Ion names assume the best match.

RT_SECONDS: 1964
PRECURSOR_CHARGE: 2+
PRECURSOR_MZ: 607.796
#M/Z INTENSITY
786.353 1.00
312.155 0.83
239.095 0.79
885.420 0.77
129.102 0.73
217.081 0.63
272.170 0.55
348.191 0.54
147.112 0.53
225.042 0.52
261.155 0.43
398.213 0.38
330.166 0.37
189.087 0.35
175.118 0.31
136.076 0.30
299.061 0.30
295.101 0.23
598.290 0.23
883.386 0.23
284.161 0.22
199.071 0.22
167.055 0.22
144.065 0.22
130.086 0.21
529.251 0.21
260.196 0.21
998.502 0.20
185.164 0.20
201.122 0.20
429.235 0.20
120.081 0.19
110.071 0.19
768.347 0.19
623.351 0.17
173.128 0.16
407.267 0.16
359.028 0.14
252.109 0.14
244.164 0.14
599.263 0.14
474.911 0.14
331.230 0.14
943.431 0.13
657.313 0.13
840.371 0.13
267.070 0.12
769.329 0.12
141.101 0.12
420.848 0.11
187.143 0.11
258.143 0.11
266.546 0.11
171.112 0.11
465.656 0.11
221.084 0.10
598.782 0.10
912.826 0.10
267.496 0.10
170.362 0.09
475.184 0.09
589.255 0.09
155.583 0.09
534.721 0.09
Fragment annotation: y1 147.11 | y2 261.16 | y3 398.21 | y4 529.25 | y5 657.31 | y6 786.35 | y7 885.42 | y8 998.50 | b2 217.08 | b3 330.17 | b4 429.24 | y1-H2O 129.10 | y1-NH3 130.09 | y6-H2O 768.35 | y6-NH3 769.33 | b2-H2O 199.07 | b3-H2O 312.16 | a2 189.09 | precursor-H2O++ 598.78 | int HN 252.11 | Imm-H 110.07
Leading candidate: DTLVEQMHNK [99%]
PTMs: none | Elemental formula: C50H83N15O18S | Theoretical neutral mass: 1213.5761 Da | Matched intensity: 48% | Backbone bonds with an ion: 8 of 9 | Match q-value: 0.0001 | Measured neutral mass: 1213.577 Da

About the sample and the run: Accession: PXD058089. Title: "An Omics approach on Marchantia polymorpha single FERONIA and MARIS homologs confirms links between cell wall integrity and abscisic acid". Taxonomy: Marchantia polymorpha. The digestion used trypsin. Peptides were fragmented with HCD and the spectra were recorded on Q Exactive Plus.